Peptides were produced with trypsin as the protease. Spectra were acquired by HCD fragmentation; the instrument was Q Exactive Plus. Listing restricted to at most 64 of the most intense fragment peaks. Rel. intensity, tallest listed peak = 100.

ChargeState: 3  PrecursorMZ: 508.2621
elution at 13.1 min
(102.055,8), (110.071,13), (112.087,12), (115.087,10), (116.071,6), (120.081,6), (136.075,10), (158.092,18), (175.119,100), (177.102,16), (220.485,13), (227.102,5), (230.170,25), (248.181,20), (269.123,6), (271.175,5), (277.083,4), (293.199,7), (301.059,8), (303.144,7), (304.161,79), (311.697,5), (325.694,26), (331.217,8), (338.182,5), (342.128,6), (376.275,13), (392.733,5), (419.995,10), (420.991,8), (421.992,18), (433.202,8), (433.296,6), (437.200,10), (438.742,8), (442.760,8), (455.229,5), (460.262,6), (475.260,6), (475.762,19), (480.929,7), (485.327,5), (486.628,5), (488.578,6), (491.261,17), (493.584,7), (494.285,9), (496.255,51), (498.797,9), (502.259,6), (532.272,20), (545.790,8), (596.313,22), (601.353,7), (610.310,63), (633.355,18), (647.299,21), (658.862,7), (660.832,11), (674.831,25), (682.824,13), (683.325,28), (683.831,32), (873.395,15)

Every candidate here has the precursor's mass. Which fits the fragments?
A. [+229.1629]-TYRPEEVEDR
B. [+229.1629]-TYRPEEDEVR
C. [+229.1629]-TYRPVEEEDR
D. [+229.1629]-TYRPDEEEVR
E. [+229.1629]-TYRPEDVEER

Option E, [+229.1629]-TYRPEDVEER.

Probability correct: 99%
Ions assigned: 102.055: immonium E | 112.087: immonium R-NH3 | 136.075: immonium Y | 158.092: y1-NH3 | 175.119: y1 | 227.102: int PE | 230.170: whole tag | 304.161: y2 | 325.694: b3++ | 331.217: b1 | 342.128: int PED | 433.202: y3 | 437.200: y7++ | 438.742: b5++ | 494.285: b2 | 496.255: b6++ | 502.259: precursor-H2O+++ | 532.272: y4 | 545.790: b7++ | 610.310: b8++ | 633.355: b3-NH3 | 647.299: y5 | 674.831: b9++ | 873.395: y7